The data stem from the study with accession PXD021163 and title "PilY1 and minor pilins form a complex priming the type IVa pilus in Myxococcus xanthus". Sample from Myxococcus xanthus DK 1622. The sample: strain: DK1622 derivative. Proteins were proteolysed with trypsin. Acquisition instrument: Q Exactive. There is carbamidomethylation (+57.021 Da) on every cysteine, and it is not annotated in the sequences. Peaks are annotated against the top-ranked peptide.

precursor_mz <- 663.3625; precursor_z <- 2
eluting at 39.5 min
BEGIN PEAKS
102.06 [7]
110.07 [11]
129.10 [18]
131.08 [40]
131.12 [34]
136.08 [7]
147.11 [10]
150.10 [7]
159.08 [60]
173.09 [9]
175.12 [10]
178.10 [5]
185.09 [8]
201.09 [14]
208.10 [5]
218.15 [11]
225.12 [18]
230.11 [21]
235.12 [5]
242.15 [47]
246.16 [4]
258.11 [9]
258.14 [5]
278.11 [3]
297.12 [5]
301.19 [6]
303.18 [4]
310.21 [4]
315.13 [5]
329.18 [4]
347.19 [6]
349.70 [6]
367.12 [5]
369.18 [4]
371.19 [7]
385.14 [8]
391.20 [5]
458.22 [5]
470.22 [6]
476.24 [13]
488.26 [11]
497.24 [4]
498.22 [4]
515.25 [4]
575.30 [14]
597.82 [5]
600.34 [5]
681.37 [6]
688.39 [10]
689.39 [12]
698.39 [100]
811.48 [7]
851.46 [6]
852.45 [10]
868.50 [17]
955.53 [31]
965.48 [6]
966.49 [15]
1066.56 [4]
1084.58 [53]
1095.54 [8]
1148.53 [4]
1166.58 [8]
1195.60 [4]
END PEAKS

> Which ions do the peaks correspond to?
y(1)+ at 175.12, y(2)+ at 303.18, y(4)+ at 488.26, y(6)+ at 698.39, y(6)++ at 349.70, y(7)+ at 811.48, y(8)+ at 868.50, y(9)+ at 955.53, y(10)+ at 1084.58, b(2)+ at 242.15, b(3)+ at 371.19, b(4)+ at 458.22, b(5)+ at 515.25, y(6)-NH3+ at 681.37, y(10)-H2O+ at 1066.56, y(11)-NH3+ at 1195.60, y(11)-H2O++ at 597.82, b(2)-NH3+ at 225.12, b(5)-H2O+ at 497.24, b(5)-NH3+ at 498.22, int. QE-CO at 230.11, int. QE at 258.11, int. SGL at 258.14, Imm-E at 102.06

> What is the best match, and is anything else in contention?
#1 LQESGLPLGQQR | secure, 99%

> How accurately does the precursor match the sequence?
The m/z should be 663.3622 in theory, so the error is +0.4 ppm.

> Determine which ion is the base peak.
Ion y(6)+ is the peak at m/z 698.39: the last 6 residues (PLGQQR), charge 1+.